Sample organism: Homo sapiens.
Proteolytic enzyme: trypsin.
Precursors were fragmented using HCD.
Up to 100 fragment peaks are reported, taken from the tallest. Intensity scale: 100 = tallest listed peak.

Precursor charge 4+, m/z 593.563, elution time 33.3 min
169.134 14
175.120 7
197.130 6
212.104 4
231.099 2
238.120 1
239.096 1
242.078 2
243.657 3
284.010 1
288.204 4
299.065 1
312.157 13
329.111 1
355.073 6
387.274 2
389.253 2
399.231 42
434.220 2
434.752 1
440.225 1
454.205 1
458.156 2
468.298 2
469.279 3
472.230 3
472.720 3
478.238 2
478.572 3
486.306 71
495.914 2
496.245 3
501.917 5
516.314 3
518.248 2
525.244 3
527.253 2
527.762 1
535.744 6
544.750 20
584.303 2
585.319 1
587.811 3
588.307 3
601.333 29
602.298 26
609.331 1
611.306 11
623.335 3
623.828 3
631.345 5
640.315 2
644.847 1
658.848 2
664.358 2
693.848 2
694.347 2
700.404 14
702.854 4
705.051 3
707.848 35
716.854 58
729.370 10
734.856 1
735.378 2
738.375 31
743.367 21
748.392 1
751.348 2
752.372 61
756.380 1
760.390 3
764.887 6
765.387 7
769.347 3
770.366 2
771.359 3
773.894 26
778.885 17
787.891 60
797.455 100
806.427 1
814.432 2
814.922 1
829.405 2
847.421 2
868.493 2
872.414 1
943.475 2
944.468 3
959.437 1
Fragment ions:
797.455: y7
486.306: y4
752.372: b14(2+)
787.891: b15(2+)
716.854: b13(2+)
399.231: y7(2+)
707.848: b13-H2O(2+)
601.333: y5
602.298: b11-H2O(2+)
743.367: b14-H2O(2+)
778.885: b15-H2O(2+)
169.134: int. PV-CO
700.404: y6
312.157: int. PVD
611.306: b11(2+)
175.120: y1
197.130: int. PV
501.917: b14(3+)
212.104: int. PN
288.204: y2
469.279: y4-NH3
243.657: y4(2+)
769.347: b7
525.244: b5-H2O
705.051: y20(3+)
478.572: b13(3+)+i
943.475: b18(2+)
640.315: b6
468.298: y4-H2O
478.238: b13(3+)
868.493: y8
231.099: a2
751.348: b7-H2O
584.303: y5-NH3
389.253: y3
434.752: y8(2+)
454.205: b4-H2O
440.225: b12(3+)
Potential peptides: {"EEGRAPEQRPAPNAAPVDPTLR": "99%"}
Modified residues: none
Elemental formula: C100H163N33O34
Monoisotopic mass: 2370.2040 Da
Intensity explained: 76%
Cleavages seen: 14 of 21
Observed mass: 2370.223 Da
Residues whose order the peaks leave open: G3-P6, Q8-A11